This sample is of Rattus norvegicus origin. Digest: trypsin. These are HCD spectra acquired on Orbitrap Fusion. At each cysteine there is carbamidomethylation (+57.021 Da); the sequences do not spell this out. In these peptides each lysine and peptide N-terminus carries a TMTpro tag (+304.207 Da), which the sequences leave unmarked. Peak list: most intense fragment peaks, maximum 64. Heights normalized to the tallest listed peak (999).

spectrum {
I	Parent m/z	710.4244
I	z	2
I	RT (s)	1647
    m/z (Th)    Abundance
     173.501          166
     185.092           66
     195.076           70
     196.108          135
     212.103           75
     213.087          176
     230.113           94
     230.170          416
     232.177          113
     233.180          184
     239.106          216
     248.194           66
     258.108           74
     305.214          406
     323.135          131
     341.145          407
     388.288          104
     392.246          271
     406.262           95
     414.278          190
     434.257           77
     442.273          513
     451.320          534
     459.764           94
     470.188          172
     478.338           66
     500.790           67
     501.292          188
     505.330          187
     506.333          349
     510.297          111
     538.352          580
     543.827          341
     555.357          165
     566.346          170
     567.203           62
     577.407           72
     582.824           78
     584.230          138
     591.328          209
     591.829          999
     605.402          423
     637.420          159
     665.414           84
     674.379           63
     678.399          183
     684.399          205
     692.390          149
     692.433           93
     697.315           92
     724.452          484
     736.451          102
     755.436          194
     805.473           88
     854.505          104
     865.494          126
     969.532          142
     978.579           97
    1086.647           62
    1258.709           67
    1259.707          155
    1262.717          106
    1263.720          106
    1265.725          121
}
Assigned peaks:
m/z 305.21: cleaved tag
m/z 414.28: a1
m/z 442.27: b1
m/z 451.32: y1
m/z 555.36: b2
m/z 566.35: y2
m/z 665.41: y3
m/z 684.40: b3
m/z 736.45: y4
m/z 755.44: b4
m/z 854.51: b5
m/z 865.49: y5
m/z 969.53: b6
m/z 978.58: y6
Candidate peptides: {"HIEAVDK": "confident"}
Mods: only the fixed ones
Molecular formula: C51[13C]14H108N12[15N]4O18
Theoretical neutral mass: 1418.8379 Da
Intensity explained: 25%
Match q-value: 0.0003
Measured neutral mass: 1418.834 Da
Order taken from the database: none